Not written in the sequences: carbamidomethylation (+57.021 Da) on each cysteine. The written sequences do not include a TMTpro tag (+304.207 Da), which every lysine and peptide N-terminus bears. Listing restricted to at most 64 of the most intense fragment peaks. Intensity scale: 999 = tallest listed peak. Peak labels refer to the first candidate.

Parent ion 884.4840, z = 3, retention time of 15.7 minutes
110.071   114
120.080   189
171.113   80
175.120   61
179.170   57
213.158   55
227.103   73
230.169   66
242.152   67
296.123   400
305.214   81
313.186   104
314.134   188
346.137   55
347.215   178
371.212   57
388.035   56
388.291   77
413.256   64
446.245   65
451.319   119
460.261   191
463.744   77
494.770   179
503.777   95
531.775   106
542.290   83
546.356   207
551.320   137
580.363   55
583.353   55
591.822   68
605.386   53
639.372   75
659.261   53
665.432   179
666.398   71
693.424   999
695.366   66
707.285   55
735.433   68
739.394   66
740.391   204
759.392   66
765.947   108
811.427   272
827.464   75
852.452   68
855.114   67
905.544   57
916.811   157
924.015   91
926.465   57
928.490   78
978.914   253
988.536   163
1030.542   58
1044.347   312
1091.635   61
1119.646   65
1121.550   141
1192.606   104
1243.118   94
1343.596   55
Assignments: 451.319 y1 +K | 580.363 y2 +E | 740.391 y3 +C | 811.427 y4 +A | 1121.550 y6 +YF | 1192.606 y7 +A | 546.356 b3 +ALG | 693.424 b4 +F | 1119.646 b8 | 988.536 b7-H2O | 665.432 a4 | 1091.635 a8 | 296.123 internal-PES-H2O | 313.186 internal-IQA | 314.134 internal-PES | 639.372 internal-PESLVI | 120.080 Imm-F | 305.214 cleaved tag
Assignment: ALGFPESLVIQAYFACEK (almost certain, 99%)
PTMs: only the fixed ones; Backbone bonds with an ion: 9 of 17; Protein: UV excision repair protein RAD23 homolog A (RAD23A, P54725); Residues: 329-346; Species: Homo sapiens

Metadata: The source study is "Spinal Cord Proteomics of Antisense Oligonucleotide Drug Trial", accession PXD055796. Sampled organism(s): Homo sapiens. Proteins were digested with trypsin. Note that the data were acquired on Orbitrap Astral with HCD fragmentation.